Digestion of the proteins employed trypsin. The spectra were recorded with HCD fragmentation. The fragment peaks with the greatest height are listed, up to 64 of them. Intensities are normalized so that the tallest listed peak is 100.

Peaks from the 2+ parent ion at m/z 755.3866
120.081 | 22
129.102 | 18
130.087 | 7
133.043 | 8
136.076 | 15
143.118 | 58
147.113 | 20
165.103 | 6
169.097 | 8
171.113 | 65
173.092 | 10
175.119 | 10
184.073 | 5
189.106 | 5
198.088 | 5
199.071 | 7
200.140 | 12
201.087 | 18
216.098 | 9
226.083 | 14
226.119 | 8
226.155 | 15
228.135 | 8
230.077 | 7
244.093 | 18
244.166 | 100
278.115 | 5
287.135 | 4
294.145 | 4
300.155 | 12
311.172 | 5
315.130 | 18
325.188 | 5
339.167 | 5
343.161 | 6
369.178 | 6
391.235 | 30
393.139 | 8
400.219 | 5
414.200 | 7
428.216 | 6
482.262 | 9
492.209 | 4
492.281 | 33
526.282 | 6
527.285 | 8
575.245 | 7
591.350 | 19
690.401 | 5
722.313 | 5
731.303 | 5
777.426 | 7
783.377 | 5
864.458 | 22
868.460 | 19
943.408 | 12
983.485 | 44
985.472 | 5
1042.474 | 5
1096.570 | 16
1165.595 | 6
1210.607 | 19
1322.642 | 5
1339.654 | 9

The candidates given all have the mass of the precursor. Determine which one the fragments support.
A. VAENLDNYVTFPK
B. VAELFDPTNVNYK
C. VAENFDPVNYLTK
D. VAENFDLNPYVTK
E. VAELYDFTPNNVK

VAENLDNYVTFPK, option A. b and y ions with a match: 14 for A, 5 for B, 7 for C, 7 for D and 5 for E.

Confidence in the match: 99%
Annotated peaks: 147.113 y1 +K, 244.166 y2 +P, 391.235 y3 +F, 492.281 y4 +T, 591.350 y5 +V, 868.460 y7 +NY, 983.485 y8 +D, 1096.570 y9 +L, 1210.607 y10 +N, 1339.654 y11 +E, 171.113 b2 +VA, 300.155 b3 +E, 414.200 b4 +N, 527.285 b5 +L, 129.102 y1-H2O, 130.087 y1-NH3, 226.155 y2-H2O, 143.118 a2, 173.092 int. AE-CO, 200.140 int. NL-CO, 201.087 int. AE, 216.098 int. EN-CO, 226.083 int. EN-H2O, 228.135 int. NL, 230.077 int. DN, 244.093 int. EN, 278.115 int. NY, 315.130 int. AEN, 343.161 int. NLD, 393.139 int. DNY, 428.216 int. AENL, 492.209 int. DNYV, 120.081 immonium F, 136.076 immonium Y
Likely also present: FC(cam)PQVC(cam)TGGGC(cam)VC(cam)QEGFFR, 3+, precursor 755.98. Ions: 175.119 y1, 526.282 y4, 783.377 y6, 943.408 y7, 1042.474 y8